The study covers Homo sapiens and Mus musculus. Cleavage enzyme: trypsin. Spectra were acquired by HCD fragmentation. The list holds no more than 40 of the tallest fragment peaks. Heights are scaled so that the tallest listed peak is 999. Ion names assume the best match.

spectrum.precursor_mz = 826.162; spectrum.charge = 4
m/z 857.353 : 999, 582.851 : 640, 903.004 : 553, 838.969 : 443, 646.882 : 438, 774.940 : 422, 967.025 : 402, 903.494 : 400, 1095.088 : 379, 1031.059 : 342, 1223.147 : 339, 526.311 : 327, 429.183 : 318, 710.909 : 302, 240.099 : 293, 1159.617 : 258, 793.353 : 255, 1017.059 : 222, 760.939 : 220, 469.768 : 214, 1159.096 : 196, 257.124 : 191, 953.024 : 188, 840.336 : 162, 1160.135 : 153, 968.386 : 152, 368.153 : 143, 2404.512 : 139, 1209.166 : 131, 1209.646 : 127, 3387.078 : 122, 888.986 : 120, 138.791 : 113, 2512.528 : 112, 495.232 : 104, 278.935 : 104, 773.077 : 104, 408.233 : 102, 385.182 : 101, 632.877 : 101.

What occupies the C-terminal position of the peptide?
It is serine (S).

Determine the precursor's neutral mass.
Take the m/z, subtract 1.00728, multiply what remains by 4, and you get 3300.619 Da.

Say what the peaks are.
857.353	y_7
429.183	y_7++
469.768	b_7++
526.311	b_8++ +L
582.851	b_9++ +I
646.882	b_10++ +Q
710.909	b_11++ +Q
774.940	b_12++ +Q
838.969	b_13++ +Q
903.004	b_14++ +Q
967.025	b_15++ +Q
1031.059	b_16++ +Q
1095.088	b_17++ +Q
773.077	b_18+++ +Q
1223.147	b_19++ +Q
840.336	y_7-NH3
968.386	y_8-NH3
257.124	int QQ
385.182	int QQQ

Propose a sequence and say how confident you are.
RRQQQQLLIQQQQQQQQQQPQQNHM(ox)S - near certain